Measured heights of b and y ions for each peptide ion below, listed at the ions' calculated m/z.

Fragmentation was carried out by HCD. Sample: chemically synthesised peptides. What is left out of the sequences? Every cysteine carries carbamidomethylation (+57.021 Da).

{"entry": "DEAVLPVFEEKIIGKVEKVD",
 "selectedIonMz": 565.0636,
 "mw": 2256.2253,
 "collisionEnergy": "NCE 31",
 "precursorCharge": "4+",
 "m_z": [134.045, 245.077, 316.114, 361.208, 415.182, 444.263, 528.266, 577.329, 615.024, 693.896, 767.430, 774.436, 816.964, 865.490, 922.032],
 "i": [67, 678, 266, 49, 119, 82, 77, 1000, 346, 109, 537, 139, 213, 692, 79],
 "label": ["y1+", "b2+", "b3+", "y3+", "b4+", "y8++", "b5+", "y15+++", "y16+++", "y12++", "y13++", "y7+", "y14++", "y15++", "y16++"]}

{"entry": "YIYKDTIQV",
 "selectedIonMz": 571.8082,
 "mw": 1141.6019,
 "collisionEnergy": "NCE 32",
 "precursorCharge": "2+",
 "m_z": [118.086, 246.145, 277.155, 359.229, 392.697, 440.218, 568.313, 575.304, 683.340, 703.398, 784.388, 866.462, 897.472, 979.546, 1025.530],
 "i": [404, 424, 770, 36, 51, 111, 77, 113, 276, 157, 1000, 973, 562, 102, 142],
 "label": ["y1+", "y2+", "b2+", "y3+", "b6++", "b3+", "b4+", "y5+", "b5+", "y6+", "b6+", "y7+", "b7+", "y8+", "b8+"]}

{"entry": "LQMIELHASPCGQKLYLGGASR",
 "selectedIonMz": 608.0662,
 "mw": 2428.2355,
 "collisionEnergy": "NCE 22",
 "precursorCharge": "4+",
 "m_z": [242.150, 373.190, 433.234, 447.231, 468.752, 469.578, 512.268, 560.315, 569.629, 605.649, 615.317, 623.983, 648.663, 655.338, 661.678, 686.358, 703.864, 723.371, 723.378, 730.038, 747.380, 772.724, 782.899, 851.428],
 "i": [291, 34, 9, 31, 6, 25, 21, 24, 9, 58, 9, 15, 67, 13, 12, 166, 53, 37, 37, 1000, 28, 98, 51, 18],
 "label": ["b2+", "b3+", "b7++", "y5+", "b8++", "y13+++", "b9++", "y6+", "b15+++", "y17+++", "b5+", "b16+++", "y18+++", "y12++", "b17+++", "y19+++", "y13++", "b20+++", "y7+", "y20+++", "y14++", "y21+++", "y15++", "y16++"]}

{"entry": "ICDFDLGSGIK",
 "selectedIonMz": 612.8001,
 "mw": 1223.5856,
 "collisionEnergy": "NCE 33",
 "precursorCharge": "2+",
 "m_z": [147.113, 260.197, 274.122, 317.218, 389.149, 404.250, 461.272, 556.258, 574.356, 651.244, 689.383, 764.328, 836.451, 951.478, 1111.509],
 "i": [277, 221, 302, 167, 151, 126, 420, 146, 456, 38, 399, 39, 464, 1000, 582],
 "label": ["y1+", "y2+", "b2+", "y3+", "b3+", "y4+", "y5+", "y10++", "y6+", "b5+", "y7+", "b6+", "y8+", "y9+", "y10+"]}

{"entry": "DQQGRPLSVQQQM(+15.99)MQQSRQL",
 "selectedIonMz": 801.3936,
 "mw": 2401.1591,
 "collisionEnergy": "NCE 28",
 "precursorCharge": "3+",
 "m_z": [244.093, 416.262, 491.259, 503.294, 585.274, 619.318, 631.352, 683.347, 756.865, 759.411, 795.411, 882.443, 890.451, 981.511, 1016.015, 1037.487, 1072.010, 1080.044, 1109.570, 1165.545, 1237.628],
 "i": [552, 411, 203, 776, 574, 233, 589, 377, 328, 616, 1000, 301, 467, 769, 239, 388, 394, 279, 522, 313, 222],
 "label": ["b2+", "y3+", "b9++", "y4+", "b5+", "b11++", "y5+", "b12++", "b13++", "y6+", "b7+", "b8+", "y7+", "b9+", "y17++", "y8+", "b18++", "y18++", "b10+", "y9+", "b11+"]}

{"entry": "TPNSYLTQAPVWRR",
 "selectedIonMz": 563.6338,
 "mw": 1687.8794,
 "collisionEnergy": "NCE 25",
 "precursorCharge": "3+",
 "m_z": [175.119, 199.108, 313.151, 357.214, 392.732, 400.183, 456.762, 507.286, 563.828, 645.359, 676.330, 688.875, 713.421, 745.897, 757.891, 777.378, 794.423, 976.473],
 "i": [30, 186, 13, 55, 17, 52, 37, 182, 485, 365, 13, 575, 18, 1000, 8, 6, 166, 6],
 "label": ["y1+", "b2+", "b3+", "y5++", "y6++", "b4+", "y7++", "y8++", "y9++", "y10++", "b6+", "y11++", "y5+", "y12++", "b13++", "b7+", "y13++", "b9+"]}

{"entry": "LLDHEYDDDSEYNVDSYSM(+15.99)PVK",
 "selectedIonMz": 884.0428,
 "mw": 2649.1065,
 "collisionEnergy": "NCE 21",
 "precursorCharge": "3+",
 "m_z": [147.113, 227.175, 246.181, 343.234, 490.269, 521.250, 558.728, 577.301, 602.244, 608.304, 659.803, 666.765, 740.365, 748.297, 771.367, 805.318, 827.397, 854.852, 886.394, 912.366, 942.424, 955.882, 1001.421, 1041.492, 1116.448, 1154.447, 1154.963, 1155.535, 1203.480, 1318.598, 1332.523, 1495.586, 1609.629],
 "i": [133, 18, 15, 333, 62, 35, 31, 208, 55, 26, 107, 226, 140, 205, 40, 465, 312, 471, 60, 82, 1000, 48, 39, 214, 102, 24, 30, 237, 78, 68, 372, 101, 44],
 "label": ["y1+", "b2+", "y2+", "y3+", "y4+", "y9++", "b9++", "y5+", "b10++", "b5+", "y11++", "b11++", "y6+", "b12++", "b6+", "b13++", "y7+", "b14++", "b7+", "b15++", "y8+", "b16++", "b8+", "y9+", "b9+", "b19++", "y19++", "y10+", "b10+", "y11+", "b11+", "b12+", "b13+"]}

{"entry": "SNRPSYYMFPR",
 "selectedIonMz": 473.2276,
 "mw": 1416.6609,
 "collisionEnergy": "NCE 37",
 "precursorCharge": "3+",
 "m_z": [136.589, 175.119, 179.595, 202.082, 210.124, 271.638, 272.172, 353.169, 358.183, 419.240, 434.701, 455.236, 542.268, 550.281, 608.800, 665.822, 705.331, 713.344, 868.395, 876.407, 963.439, 999.435, 1060.492],
 "i": [10, 450, 10, 33, 26, 12, 480, 8, 262, 616, 19, 38, 339, 1000, 21, 25, 394, 330, 134, 27, 15, 24, 20],
 "label": ["y2++", "y1+", "b3++", "b2+", "y3++", "b5++", "y2+", "b6++", "b3+", "y3+", "b7++", "b4+", "b5+", "y4+", "y9++", "y10++", "b6+", "y5+", "b7+", "y6+", "y7+", "b8+", "y8+"]}